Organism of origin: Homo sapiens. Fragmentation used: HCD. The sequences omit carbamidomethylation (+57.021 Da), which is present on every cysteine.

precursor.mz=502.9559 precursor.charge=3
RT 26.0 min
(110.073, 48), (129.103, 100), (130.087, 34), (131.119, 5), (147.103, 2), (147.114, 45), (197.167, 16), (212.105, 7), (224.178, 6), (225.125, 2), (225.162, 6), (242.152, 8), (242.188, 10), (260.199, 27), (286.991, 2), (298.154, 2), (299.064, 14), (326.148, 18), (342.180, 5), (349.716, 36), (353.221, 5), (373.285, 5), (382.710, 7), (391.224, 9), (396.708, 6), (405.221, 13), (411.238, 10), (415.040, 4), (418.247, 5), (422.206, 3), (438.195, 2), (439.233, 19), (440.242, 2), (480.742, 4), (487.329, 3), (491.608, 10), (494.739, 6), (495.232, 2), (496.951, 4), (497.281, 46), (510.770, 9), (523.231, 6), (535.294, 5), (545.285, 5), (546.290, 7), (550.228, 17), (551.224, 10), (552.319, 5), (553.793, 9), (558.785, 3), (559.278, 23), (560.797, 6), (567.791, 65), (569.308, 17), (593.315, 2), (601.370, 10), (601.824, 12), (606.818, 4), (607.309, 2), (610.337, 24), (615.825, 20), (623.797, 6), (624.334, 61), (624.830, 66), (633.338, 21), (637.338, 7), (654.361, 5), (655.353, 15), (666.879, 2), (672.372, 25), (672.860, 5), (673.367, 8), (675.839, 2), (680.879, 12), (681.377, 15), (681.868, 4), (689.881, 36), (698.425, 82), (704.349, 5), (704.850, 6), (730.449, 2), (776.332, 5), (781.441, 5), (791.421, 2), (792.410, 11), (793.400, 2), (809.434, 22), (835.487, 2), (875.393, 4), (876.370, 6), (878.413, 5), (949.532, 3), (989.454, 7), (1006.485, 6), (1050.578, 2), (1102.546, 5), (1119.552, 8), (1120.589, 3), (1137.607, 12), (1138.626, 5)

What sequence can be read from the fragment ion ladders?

At charge 3+, a precursor m/z of 502.9559 gives a neutral mass of 1505.846 Da.

From a start of water plus a proton (19.018), the y ions read from the C-terminal end:
y1 147.114: +128.096 = K
y2 260.199: +113.085 = L/I
y3 373.285: +113.086 = L/I
y4 487.329: +114.044 = N
y5 601.370: +114.041 = N
y6 698.425: +97.055 = P
y7 835.487: +137.062 = H
y8 949.532: +114.045 = N
y9 1050.578: +101.046 = T
y10 1137.607: +87.029 = S
Spacing between the final y ion and MH+: 369.25 = a gap, not read here

b fragments, read from the N-terminus, starting with one proton (1.007):
b2 242.188: +241.181 = tentatively K + L/I, order unknown
b ion 672.372: +430.184 = a gap, not read here
b ion 809.434: +137.062 = H

Given the precursor mass, the b ion at 242.188 and the y ion at 1137.607 break bonds that are 128.07 apart: Q

Putting the steps together: [241.181 Da]QSTNHPNNLLK. This is not a full sequence. Mass does not tell L from I, so L stands for either.

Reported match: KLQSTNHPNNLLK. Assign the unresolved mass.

241.181 Da is KL, whose residues add up to 241.179.
Peptide mass: 1505.831 Da (calculated).

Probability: 0.99
Fragment annotation:
110.073  imm H
129.103  y1-H2O
130.087  y1-NH3
147.114  y1
212.105  int PN
224.178  b2-H2O
225.162  b2-NH3
242.152  int LQ
242.188  b2
260.199  y2
326.148  int PNN
342.180  int NNL
349.716  y6++
353.221  b3-NH3
373.285  y3
396.708  b7-NH3++
405.221  b7++
418.247  y7++
439.233  int PNNL
487.329  y4
496.951  precursor-H2O+++
497.281  precursor-NH3+++
510.770  b9++
552.319  int PNNLL
558.785  b10-H2O++
559.278  b10-NH3++
560.797  y10-NH3++
567.791  b10++
569.308  y10++
601.370  y5
615.825  b11-NH3++
624.334  b11++
624.830  y11-NH3++
633.338  y11++
654.361  b6-H2O
655.353  b6-NH3
672.372  b6
680.879  b12++
681.377  b12++ 13C
689.881  y12++
698.425  y6
781.441  a7
791.421  b7-H2O
792.410  b7-NH3
809.434  b7
835.487  y7
949.532  y8
1050.578  y9
1120.589  y10-NH3
1137.607  y10